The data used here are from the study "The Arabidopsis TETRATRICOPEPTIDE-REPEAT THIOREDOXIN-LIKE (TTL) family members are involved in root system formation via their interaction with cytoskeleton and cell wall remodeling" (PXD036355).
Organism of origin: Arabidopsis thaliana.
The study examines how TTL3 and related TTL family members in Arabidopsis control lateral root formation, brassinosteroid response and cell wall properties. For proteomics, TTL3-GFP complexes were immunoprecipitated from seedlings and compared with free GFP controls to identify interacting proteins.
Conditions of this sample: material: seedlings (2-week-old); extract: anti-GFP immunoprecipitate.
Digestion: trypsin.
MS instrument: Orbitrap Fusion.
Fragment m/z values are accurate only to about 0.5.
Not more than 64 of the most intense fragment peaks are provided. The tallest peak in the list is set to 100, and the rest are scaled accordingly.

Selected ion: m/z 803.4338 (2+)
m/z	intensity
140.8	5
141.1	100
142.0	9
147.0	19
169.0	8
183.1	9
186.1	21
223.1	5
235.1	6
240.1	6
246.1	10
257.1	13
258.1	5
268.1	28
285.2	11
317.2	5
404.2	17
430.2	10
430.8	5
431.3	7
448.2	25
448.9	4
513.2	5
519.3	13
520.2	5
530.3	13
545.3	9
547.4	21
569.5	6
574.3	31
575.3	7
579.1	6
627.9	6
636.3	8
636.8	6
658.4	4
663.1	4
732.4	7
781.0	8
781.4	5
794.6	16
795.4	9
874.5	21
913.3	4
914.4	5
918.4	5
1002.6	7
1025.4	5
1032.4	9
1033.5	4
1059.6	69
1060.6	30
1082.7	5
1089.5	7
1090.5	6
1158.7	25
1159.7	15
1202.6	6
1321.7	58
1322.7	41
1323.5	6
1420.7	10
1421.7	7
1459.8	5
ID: K[Carbamidomethyl]VYVGQGQDGISAVK
Confidence: 0.75
Runners-up: [Carbamidomethyl]-KVYVGQGQDGISAVK (0.15)
Interpreted peaks (best match):
147.0	y1
246.1	y2
257.1	a2
268.1	b2-NH3
285.2	b2
317.2	y3
404.2	y4
430.2	b3-H2O
448.2	b3
519.3	a4
530.3	b4-NH3
545.3	b10^2
547.4	b4
574.3	y6
575.3	y6+i
732.4	b6
794.6	parent-H2O^2
874.5	y9
1002.6	y10
1032.4	b9
1033.5	b9+i
1059.6	y11
1060.6	y11+i
1089.5	b10
1090.5	b10+i
1158.7	y12
1159.7	y12+i
1202.6	b11
1321.7	y13
1322.7	y13+i
1420.7	y14
1421.7	y14+i
1459.8	b14